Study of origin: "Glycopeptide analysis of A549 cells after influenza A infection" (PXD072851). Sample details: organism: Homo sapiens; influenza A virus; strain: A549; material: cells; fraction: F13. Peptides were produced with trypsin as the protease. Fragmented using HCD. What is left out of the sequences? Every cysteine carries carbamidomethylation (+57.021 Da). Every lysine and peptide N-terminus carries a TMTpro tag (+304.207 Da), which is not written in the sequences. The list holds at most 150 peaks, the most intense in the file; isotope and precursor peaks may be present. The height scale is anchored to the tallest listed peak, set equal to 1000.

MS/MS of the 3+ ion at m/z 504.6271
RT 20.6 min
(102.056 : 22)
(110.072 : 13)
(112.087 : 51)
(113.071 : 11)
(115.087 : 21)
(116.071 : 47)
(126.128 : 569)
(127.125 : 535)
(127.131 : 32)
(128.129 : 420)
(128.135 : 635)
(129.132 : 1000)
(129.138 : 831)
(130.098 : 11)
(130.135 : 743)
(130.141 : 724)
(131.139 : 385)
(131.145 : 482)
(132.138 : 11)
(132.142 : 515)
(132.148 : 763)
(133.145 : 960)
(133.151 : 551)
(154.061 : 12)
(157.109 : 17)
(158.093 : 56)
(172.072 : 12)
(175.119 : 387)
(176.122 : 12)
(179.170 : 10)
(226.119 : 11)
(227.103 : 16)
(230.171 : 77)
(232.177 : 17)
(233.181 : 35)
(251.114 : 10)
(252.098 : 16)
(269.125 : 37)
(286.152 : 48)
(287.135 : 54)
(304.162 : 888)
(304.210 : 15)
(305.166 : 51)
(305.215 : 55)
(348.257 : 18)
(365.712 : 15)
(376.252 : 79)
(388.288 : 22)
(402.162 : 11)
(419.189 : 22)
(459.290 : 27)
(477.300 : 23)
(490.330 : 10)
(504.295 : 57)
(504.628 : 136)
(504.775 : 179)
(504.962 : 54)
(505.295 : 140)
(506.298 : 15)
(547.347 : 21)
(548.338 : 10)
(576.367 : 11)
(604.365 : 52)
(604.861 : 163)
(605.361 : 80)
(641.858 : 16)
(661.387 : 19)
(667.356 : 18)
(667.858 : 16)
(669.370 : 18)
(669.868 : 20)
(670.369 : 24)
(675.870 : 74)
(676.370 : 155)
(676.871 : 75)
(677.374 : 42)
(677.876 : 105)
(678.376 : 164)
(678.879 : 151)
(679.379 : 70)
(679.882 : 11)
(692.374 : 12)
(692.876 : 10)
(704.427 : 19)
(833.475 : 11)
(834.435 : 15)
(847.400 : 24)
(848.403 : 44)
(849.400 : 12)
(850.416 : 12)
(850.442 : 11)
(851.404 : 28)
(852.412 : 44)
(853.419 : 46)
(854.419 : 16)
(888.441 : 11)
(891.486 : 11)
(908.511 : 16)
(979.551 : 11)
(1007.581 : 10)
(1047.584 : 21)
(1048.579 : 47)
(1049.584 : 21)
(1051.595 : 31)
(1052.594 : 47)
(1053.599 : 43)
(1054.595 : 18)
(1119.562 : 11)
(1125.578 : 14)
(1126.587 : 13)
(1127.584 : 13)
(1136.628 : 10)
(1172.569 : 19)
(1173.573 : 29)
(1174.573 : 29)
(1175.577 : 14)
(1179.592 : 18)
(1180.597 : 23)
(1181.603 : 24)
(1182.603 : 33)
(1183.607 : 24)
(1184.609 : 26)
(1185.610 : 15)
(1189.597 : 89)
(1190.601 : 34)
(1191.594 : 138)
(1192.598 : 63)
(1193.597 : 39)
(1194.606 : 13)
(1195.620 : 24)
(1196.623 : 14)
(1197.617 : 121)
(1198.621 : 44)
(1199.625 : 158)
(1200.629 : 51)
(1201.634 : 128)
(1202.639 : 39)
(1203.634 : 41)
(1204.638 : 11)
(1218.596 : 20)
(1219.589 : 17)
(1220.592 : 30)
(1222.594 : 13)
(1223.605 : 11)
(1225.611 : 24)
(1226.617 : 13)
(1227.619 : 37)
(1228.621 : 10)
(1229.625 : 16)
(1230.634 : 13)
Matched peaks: imm(E) = 102.056, imm(R-NH3) = 112.087, reporter = 126.128, reporter = 127.125, reporter = 127.131, reporter = 128.129, reporter = 128.135, reporter = 129.132, reporter = 129.138, reporter = 130.135, reporter = 130.141, reporter = 131.139, reporter = 131.145, reporter = 132.138, reporter = 132.142, reporter = 132.148, reporter = 133.145, reporter = 133.151, y1-H2O = 157.109, y1-NH3 = 158.093, y1 = 175.119, y1 13C = 176.122, y2-H2O = 286.152, y2-NH3 = 287.135, y2 = 304.162, y2 13C = 305.166, cleaved tag = 305.215, a1 = 348.257, b1 = 376.252, y3-NH3 = 402.162, y3 = 419.189, a2 = 477.300, int(GK) = 490.330, parent^3 = 504.628, parent^3 13C = 504.962, b5^2 = 547.347, int(KD) = 548.338, a3 = 576.367, b3 = 604.365, b6^2 = 604.861, int(GKD) = 605.361, b4 = 661.387, int(KDE) = 677.374, int(VGKD) = 704.427, y4-H2O = 833.475, y5-NH3 = 891.486, y5 = 908.511, y6 = 1007.581, y7 = 1136.628
Plausible peptides:
1) AEVGKDER 99%
Calculated monoisotopic mass: 1510.8601 Da
Error: -0.4 ppm
Intensity explained: 75%
Taxon: Homo sapiens
Observed mass: 1510.859 Da
Order not shown by the fragments: none